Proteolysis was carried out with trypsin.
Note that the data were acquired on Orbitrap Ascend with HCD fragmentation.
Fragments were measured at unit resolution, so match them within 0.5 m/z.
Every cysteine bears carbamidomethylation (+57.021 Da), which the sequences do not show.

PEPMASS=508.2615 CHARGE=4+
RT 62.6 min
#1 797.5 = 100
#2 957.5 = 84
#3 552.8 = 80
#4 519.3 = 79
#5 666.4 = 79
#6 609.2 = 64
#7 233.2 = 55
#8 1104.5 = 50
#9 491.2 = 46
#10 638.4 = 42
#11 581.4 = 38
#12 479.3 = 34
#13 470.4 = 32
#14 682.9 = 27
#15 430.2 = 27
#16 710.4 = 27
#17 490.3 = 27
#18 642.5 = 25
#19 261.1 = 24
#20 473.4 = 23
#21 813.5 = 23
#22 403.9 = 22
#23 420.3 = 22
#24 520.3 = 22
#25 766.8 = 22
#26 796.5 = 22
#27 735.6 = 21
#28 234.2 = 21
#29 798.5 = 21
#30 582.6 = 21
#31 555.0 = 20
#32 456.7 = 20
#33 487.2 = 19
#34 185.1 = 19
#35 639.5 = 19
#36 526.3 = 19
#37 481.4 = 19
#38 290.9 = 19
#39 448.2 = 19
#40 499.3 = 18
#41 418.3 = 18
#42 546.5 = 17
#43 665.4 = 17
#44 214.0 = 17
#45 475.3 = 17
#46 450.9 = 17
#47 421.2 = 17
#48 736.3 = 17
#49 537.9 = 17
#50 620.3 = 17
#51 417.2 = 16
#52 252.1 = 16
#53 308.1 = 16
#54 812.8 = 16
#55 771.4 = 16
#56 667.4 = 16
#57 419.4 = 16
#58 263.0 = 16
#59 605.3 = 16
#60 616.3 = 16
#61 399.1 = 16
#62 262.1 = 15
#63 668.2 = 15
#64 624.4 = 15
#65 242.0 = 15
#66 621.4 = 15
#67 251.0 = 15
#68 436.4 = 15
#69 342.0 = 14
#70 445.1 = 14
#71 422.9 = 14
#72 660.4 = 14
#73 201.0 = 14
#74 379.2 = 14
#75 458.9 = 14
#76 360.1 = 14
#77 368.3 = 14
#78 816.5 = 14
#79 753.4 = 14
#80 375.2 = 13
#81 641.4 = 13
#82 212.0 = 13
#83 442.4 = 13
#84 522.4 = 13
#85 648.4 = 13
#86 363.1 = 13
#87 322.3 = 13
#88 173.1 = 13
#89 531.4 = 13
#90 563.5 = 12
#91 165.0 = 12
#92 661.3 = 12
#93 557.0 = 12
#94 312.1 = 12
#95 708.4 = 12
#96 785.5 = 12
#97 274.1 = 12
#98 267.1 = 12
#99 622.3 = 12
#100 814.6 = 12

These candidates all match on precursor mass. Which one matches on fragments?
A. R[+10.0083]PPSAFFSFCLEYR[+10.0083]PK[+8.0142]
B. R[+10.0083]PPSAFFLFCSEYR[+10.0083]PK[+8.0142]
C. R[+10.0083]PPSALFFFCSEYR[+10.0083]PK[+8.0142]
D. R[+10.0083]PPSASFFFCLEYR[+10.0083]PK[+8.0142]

The answer is R[+10.0083]PPSAFFLFCSEYR[+10.0083]PK[+8.0142], option B. Per candidate, the matched b and y ions number 15 for A, 20 for B, 16 for C and 14 for D.

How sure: very strong, 99%
Fragment annotation: 252.1 y2 | 418.3 y3 | 420.3 a4 | 430.2 b4-H2O | 448.2 b4 | 479.3 y7^2 | 519.3 b5 | 520.3 b5+i | 552.8 y8^2 | 581.4 y4 | 609.2 y9^2 | 638.4 a6 | 648.4 b6-H2O | 666.4 b6 | 667.4 b6+i | 682.9 y10^2 | 710.4 y5 | 785.5 a7 | 797.5 y6 | 798.5 y6+i | 813.5 b7 | 814.6 b7+i | 957.5 y7 | 1104.5 y8